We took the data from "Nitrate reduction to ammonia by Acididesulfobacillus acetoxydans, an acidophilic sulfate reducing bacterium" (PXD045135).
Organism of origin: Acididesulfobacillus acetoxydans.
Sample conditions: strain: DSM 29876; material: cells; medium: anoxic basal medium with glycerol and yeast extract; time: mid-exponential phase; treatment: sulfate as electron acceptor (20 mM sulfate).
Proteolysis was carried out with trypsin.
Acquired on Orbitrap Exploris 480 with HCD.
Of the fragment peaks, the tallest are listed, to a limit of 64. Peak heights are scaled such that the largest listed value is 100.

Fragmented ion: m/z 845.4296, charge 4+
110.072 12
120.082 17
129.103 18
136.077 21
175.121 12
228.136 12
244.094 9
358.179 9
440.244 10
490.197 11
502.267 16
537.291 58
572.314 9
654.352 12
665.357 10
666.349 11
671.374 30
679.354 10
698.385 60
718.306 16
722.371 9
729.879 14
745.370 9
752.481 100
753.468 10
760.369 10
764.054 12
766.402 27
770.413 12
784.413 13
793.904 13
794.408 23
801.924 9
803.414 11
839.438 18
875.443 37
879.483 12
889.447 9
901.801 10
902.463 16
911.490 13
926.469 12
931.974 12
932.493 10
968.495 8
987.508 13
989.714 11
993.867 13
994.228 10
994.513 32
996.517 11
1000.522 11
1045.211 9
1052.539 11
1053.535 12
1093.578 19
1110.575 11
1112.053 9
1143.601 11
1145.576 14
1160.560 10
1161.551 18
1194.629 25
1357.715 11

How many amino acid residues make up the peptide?
It contains 30 residues.

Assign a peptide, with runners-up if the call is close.
1) DKTLNVPDYNLDQLYGATYTVDLTQPAGHR (99%)

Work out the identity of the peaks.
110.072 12 imm(H)
120.082 17 ?
129.103 18 ?
136.077 21 imm(Y)
175.121 12 y1
228.136 12 ?
244.094 9 ?
358.179 9 ?
440.244 10 y4
490.197 11 PDYN internal
502.267 16 ?
537.291 58 y5
572.314 9 b5
654.352 12 b6-NH3
665.357 10 y6
666.349 11 ?
671.374 30 b6
679.354 10 y12++
698.385 60 ?
718.306 16 PDYNLD internal
722.371 9 ?
729.879 14 y13++
745.370 9 ?
752.481 100 ?
753.468 10 ?
760.369 10 ?
764.054 12 ?
766.402 27 y7
770.413 12 ?
784.413 13 ?
793.904 13 y15++
794.408 23 y15++ M+1
801.924 9 ?
803.414 11 ?
839.438 18 ?
875.443 37 y16++
879.483 12 y8
889.447 9 ?
901.801 10 ?
902.463 16 ?
911.490 13 ?
926.469 12 ?
931.974 12 y17++
932.493 10 ?
968.495 8 ?
987.508 13 y18-NH3++
989.714 11 ?
993.867 13 ?
994.228 10 ?
994.513 32 y9
996.517 11 ?
1000.522 11 ?
1045.211 9 ?
1052.539 11 ?
1053.535 12 y19++
1093.578 19 y10
1110.575 11 ?
1112.053 9 ?
1143.601 11 ?
1145.576 14 ?
1160.560 10 b10
1161.551 18 ?
1194.629 25 y11
1357.715 11 y12

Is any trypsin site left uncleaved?
n = 1; after K2.

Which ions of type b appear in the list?
b5, b6 and b10.

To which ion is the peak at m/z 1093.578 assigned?
The signal at m/z 1093.578 corresponds to y10, namely the last 10 residues (VDLTQPAGHR), charge 1+.